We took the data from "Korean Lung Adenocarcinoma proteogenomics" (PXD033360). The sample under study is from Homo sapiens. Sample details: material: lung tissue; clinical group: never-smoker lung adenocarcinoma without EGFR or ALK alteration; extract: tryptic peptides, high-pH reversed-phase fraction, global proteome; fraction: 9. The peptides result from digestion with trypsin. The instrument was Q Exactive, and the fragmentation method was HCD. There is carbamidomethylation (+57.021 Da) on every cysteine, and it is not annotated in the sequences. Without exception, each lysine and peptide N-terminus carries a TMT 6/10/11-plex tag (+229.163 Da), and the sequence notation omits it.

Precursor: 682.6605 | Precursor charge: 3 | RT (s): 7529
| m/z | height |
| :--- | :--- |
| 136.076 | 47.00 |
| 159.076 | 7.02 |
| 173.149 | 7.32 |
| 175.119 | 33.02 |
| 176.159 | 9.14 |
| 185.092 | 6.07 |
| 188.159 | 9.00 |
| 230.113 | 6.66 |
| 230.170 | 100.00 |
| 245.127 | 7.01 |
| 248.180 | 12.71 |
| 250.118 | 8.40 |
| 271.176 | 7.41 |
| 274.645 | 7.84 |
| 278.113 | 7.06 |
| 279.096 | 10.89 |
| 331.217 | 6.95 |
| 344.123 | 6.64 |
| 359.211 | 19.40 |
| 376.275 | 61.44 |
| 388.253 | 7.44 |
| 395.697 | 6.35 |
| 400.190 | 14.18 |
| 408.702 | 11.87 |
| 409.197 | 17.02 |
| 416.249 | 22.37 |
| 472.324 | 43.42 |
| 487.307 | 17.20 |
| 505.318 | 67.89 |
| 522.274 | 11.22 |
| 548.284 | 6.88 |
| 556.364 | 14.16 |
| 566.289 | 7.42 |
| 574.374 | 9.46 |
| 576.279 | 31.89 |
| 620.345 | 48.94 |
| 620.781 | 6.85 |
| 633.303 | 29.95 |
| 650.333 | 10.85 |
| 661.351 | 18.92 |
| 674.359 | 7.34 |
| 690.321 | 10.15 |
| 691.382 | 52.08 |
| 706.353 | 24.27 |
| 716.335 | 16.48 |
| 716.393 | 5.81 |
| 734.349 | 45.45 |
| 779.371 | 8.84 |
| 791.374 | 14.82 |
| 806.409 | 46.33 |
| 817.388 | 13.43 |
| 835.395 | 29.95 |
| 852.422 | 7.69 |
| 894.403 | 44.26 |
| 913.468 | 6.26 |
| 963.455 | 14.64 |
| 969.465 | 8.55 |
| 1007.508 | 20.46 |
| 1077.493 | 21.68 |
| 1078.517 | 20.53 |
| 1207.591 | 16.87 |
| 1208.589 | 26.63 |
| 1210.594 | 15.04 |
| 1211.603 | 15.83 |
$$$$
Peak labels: 376.275 = y1 +K | 505.318 = y2 +Q(deam) | 620.345 = y3 +D | 691.382 = y4 +A | 806.409 = y5 +D | 969.465 = y6 +Y | 416.249 = b1 +W | 576.279 = b2 +C | 633.303 = b3 +G | 734.349 = b4 +T | 835.395 = b5 +T | 963.455 = b6 +Q | 1077.493 = b7 +N | 487.307 = y2-18 | 674.359 = y4-17 | 716.335 = b4-18 | 817.388 = b5-18 | 388.253 = a1 | 548.284 = a2 | 706.353 = a4 | 159.076 = internal GT | 230.113 = internal TQ | 250.118 = internal NY-28 | 278.113 = internal NY | 279.096 = internal YD | 136.076 = Y immonium | 230.170 = whole tag
Best candidate: WCGTTQNYDADQ(deam)K - 99%
Bonds covered: 12 of 12
Source protein: Fibronectin (FN1, P02751)
Protein's organism: Homo sapiens
Neutral mass: 2044.960 Da
Order not shown by the fragments: none